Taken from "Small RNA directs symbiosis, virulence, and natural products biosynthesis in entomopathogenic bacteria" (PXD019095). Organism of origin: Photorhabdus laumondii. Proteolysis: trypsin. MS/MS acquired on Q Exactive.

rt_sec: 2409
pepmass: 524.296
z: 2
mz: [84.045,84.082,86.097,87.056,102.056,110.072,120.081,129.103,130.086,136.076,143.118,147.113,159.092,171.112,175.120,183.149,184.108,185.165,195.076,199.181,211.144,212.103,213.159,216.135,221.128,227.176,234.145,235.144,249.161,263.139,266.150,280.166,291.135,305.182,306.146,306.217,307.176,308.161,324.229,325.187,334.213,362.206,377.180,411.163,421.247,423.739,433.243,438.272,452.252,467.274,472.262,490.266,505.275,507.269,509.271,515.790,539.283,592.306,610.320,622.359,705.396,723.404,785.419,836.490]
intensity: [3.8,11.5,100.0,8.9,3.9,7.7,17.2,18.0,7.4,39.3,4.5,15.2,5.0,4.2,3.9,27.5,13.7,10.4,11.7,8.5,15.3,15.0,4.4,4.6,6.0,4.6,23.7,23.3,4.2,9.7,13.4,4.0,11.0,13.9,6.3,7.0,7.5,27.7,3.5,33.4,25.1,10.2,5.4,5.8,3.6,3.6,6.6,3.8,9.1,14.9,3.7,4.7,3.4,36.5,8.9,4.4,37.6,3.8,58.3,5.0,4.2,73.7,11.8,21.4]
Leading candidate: NPILASFASK (0.99)
Explained intensity: 69%; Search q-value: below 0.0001; Species: Photorhabdus laumondii; Observed mass: 1046.577 Da; Residues whose order the peaks leave open: none
Peak annotations: 147.113 (y1); 234.145 (y2); 305.182 (y3); 452.252 (y4); 539.283 (y5); 610.320 (y6); 723.404 (y7); 362.206 (y7^2+); 836.490 (y8); 467.274 (y9^2+); 212.103 (b2); 325.187 (b3); 438.272 (b4); 129.103 (y1-H2O); 130.086 (y1-NH3); 216.135 (y2-H2O); 592.306 (y6-H2O); 705.396 (y7-H2O); 195.076 (b2-NH3); 307.176 (b3-H2O); 308.161 (b3-NH3); 421.247 (b4-NH3); 87.056 (a1); 184.108 (a2); 183.149 (int(PI-CO)); 199.181 (int(IL-CO)); 211.144 (int(PI)); 227.176 (int(IL)); 306.146 (int(ASF)); 324.229 (int(PIL)); 377.180 (int(ASFA)); 84.082 (imm. K-NH3); 86.097 (imm. L/I); 120.081 (imm. F)